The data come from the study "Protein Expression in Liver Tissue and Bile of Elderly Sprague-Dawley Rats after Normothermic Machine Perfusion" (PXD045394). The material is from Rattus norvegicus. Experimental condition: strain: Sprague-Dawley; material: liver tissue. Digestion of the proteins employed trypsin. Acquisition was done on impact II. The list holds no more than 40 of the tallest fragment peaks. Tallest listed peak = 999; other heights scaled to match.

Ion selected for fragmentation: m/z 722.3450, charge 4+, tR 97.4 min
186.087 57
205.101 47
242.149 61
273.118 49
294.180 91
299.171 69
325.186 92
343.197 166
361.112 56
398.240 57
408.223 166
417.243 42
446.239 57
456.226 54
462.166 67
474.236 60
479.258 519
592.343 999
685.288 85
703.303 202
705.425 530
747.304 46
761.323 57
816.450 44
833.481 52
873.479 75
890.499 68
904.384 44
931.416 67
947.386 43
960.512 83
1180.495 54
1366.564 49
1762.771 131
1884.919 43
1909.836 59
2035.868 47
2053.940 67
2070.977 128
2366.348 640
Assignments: [(294.180, "y2 +FK"), (408.223, "y3 +N"), (479.258, "y4 +A"), (592.343, "y5 +L"), (705.425, "y6 +I"), (833.481, "y7 +Q"), (417.243, "y7^2+"), (890.499, "y8 +G"), (1884.919, "y16"), (2070.977, "y18 +DA"), (242.149, "b3 +AGL"), (343.197, "b4 +T"), (474.236, "b5 +M"), (703.303, "b7 +ND"), (931.416, "b9 +ID"), (1762.771, "b16"), (1909.836, "b17 +F"), (816.450, "y7-NH3"), (873.479, "y8-NH3"), (960.512, "y9-NH3"), (2053.940, "y18-NH3"), (325.186, "b4-H2O"), (456.226, "b5-H2O"), (685.288, "b7-H2O"), (2035.868, "b19-H2O"), (446.239, "a5"), (186.087, "GQ internal"), (273.118, "SGQ internal"), (299.171, "GQI internal"), (462.166, "TMND internal")]
Putative peptide: AGLTMNDIDAFEFHEAFSGQILANFK, 99%
Calculated mass: 2885.3694 Da | Mass error: -6.4 ppm | Bonds covered: 16 of 25 | Protein: Trifunctional enzyme subunit beta, mitochondrial (Hadhb, Q60587) | Location: 367-392 | Taxon: Rattus norvegicus | Precursor neutral mass: 2885.351 Da